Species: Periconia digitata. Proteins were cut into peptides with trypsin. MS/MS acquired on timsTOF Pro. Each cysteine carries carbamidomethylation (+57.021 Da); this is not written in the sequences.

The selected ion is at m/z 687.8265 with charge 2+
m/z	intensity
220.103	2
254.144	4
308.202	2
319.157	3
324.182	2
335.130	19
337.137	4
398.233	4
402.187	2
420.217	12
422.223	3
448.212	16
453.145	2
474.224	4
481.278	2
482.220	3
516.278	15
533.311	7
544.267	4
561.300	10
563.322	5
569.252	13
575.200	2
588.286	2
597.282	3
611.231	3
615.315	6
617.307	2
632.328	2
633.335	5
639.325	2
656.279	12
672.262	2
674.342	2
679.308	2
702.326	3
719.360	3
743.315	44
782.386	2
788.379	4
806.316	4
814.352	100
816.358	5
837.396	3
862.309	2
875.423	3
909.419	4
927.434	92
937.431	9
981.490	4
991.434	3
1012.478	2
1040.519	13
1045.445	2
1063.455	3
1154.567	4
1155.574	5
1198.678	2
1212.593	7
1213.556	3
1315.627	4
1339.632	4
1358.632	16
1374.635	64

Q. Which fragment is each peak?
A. 319.157 y3; 482.220 y4; 569.252 y5; 656.279 y6; 743.315 y7; 814.352 y8; 927.434 y9; 1040.519 y10; 1154.567 y11; 335.130 b3; 448.212 b4; 561.300 b5; 632.328 b6; 719.360 b7; 909.419 y9-H2O; 597.282 y12-H2O 2+; 544.267 b5-NH3; 615.315 b6-NH3; 702.326 b7-NH3; 788.379 b8-H2O; 875.423 b9-H2O; 420.217 a4; 679.308 precursor-NH3 2+; 1374.635 precursor; 398.233 internal GNIL

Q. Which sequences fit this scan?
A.
* YGNILASSSYDGK: 99%

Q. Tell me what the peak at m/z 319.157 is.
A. What appears at m/z 319.157 is y3, namely the last 3 residues (DGK), charge 1+.